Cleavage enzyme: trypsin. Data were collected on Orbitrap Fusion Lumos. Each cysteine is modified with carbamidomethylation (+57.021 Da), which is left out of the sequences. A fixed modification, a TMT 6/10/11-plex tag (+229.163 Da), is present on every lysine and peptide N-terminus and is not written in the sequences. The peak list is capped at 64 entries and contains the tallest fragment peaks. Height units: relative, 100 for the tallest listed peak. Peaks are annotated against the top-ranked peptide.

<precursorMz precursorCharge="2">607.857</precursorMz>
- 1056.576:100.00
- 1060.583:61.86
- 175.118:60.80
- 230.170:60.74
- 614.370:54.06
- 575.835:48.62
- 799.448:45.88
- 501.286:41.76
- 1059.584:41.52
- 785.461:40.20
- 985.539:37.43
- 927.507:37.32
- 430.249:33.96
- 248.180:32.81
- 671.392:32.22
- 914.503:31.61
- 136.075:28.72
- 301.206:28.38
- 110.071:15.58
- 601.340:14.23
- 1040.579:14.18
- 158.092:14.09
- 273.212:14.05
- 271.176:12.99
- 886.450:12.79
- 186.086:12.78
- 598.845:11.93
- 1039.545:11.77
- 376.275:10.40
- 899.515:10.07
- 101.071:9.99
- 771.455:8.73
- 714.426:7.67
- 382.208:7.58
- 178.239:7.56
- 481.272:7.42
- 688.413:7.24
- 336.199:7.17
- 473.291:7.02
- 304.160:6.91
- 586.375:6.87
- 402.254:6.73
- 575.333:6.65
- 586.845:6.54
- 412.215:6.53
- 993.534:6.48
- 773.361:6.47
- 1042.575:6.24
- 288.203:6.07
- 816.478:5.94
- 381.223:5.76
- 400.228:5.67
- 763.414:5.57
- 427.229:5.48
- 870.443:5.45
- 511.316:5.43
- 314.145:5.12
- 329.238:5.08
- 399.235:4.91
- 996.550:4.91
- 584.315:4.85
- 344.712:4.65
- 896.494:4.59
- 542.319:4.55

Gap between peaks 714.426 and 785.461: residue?
Peak-to-peak difference 71.035; matches alanine (A), residue mass 71.037.

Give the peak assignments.
175.12 (y1 +R) | 288.20 (y2 +L) | 601.34 (y5 +GQQ) | 714.43 (y6 +L) | 785.46 (y7 +A) | 914.50 (y8 +E) | 301.21 (b1 +A) | 430.25 (b2 +E) | 501.29 (b3 +A) | 614.37 (b4 +L) | 671.39 (b5 +G) | 799.45 (b6 +Q) | 927.51 (b7 +Q) | 158.09 (y1-NH3) | 271.18 (y2-NH3) | 399.24 (y3-NH3) | 584.32 (y5-NH3) | 896.49 (y8-H2O) | 273.21 (a1) | 402.25 (a2) | 473.29 (a3) | 586.38 (a4) | 771.46 (a6) | 899.52 (a7) | 598.85 (precursor-H2O^2) | 186.09 (GQ internal) | 314.15 (GQQ internal) | 427.23 (LGQQ internal) | 101.07 (imm. Q) | 230.17 (cleaved tag)

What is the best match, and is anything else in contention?
AEALGQQLR (near certain, 99%)

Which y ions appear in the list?
y1, y2, y5, y6, y7 and y8.

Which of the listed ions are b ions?
b1, b2, b3, b4, b5, b6 and b7.

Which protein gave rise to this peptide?
Apolipoprotein E (NOP53, A0ABI7Y5R7), residues 438 to 446.